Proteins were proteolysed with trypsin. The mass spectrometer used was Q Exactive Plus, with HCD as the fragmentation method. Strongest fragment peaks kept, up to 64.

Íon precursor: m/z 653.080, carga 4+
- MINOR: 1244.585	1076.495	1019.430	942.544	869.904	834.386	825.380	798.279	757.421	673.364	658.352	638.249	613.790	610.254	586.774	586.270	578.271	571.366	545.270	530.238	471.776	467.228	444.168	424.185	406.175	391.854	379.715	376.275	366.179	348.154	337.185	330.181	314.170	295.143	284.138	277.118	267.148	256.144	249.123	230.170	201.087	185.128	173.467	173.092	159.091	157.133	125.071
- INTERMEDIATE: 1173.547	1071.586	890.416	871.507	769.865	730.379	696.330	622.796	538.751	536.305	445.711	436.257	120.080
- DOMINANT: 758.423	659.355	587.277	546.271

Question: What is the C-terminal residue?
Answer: K, lysine.

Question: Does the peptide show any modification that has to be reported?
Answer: Yes, namely a TMT 6/10/11-plex tag on the N-terminus, carbamidomethylation on C14, carbamidomethylation on C17 and a TMT 6/10/11-plex tag on K18.

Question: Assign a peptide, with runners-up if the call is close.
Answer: (tmt)-SNDLVLAEFFAPWC(cam)GHC(cam)K(tmt) - 0.99

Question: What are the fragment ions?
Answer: 758.42 = b5, 587.28 = y7(2+), 659.36 = b4, 546.27 = b3, 622.80 = y8(2+), 1173.55 = y7, 120.08 = imm F, 871.51 = b6, 890.42 = y5, 730.38 = y4, 536.31 = y2, 696.33 = y9(2+), 538.75 = y6(2+), 1071.59 = b8, 445.71 = y5(2+), 769.87 = y10(2+), 376.28 = y1, 942.54 = b7, 673.36 = y3, 201.09 = int. AE, 1076.50 = y6, 284.14 = int. PW, 185.13 = int. LA, 256.14 = int. PW-CO, 834.39 = y11(2+), 267.15 = int. FF-CO, 314.17 = int. LAE, 277.12 = int. EF, 869.90 = y12(2+), 295.14 = int. FF, 444.17 = int. PWC(cam), 348.15 = int. AEF, 1244.59 = y8, 249.12 = int. EF-CO, 230.17 = whole tag, 159.09 = imm W, 638.25 = int. PWC(cam)GH, 157.13 = int. LA-CO, 406.18 = int. EFF-H2O, 424.19 = int. EFF, 530.24 = y6-NH3(2+), 391.85 = y7(3+), 825.38 = y11-H2O(2+), 337.19 = y3(2+), 366.18 = int. FFA, 798.28 = int. PWC(cam)GHC(cam), 173.09 = int. AE-CO

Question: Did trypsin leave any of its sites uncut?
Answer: No.

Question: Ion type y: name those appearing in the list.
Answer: y1, y2, y3, y4, y5, y6, y7, y8, y9, y10, y11 and y12.